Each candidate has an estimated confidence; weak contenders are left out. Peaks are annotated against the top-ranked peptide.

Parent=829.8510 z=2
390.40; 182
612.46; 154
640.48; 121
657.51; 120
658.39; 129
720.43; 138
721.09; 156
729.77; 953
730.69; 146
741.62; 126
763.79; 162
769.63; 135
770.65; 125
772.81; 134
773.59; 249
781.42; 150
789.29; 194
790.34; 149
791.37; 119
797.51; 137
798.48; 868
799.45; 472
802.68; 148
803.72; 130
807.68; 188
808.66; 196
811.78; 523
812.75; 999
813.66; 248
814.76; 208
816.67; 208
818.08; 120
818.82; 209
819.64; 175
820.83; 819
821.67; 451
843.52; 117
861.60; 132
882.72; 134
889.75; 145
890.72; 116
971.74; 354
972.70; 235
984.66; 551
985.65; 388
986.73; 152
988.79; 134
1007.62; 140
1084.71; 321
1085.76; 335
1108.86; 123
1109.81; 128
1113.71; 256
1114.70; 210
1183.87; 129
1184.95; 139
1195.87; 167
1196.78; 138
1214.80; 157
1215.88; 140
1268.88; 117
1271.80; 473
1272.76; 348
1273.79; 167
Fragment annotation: y_5 = 612.46 | y_6 +E = 741.62 | y_7 +G = 798.48 | y_8 +W = 984.66 | y_9 +E = 1113.71 | y_10 +T = 1214.80 | y_11 +G = 1271.80 | y_12++ +W = 729.77 | b_7 = 861.60 | b_6-H2O = 657.51 | b_6-NH3 = 658.39 | b_7-H2O = 843.52 | precursor-H2O++ = 820.83 | y_7 isotope = 799.45 | y_8 isotope = 985.65 | y_9 isotope = 1114.70 | y_10 isotope = 1215.88 | y_11 isotope = 1272.76
Match: NSWGTEWGENGYMK
Conf.: near certain, 99%
Runners-up: n/a
Modifications: none
Molecular formula: C73H99N19O24S
Precursor error: +2.6 ppm
Matched intensity: 41%
Bond coverage: 8 of 13

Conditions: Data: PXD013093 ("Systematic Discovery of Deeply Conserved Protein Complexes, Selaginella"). The sample was sourced from Selaginella moellendorffii. Experimental condition: run type: fraction series; material: green tissue; extract: native protein extract, size exclusion chromatography; fraction: SEC fraction 20. Protein cleavage by trypsin. Measured on Orbitrap Fusion Lumos. Expect fragment mass errors of up to 0.5 m/z.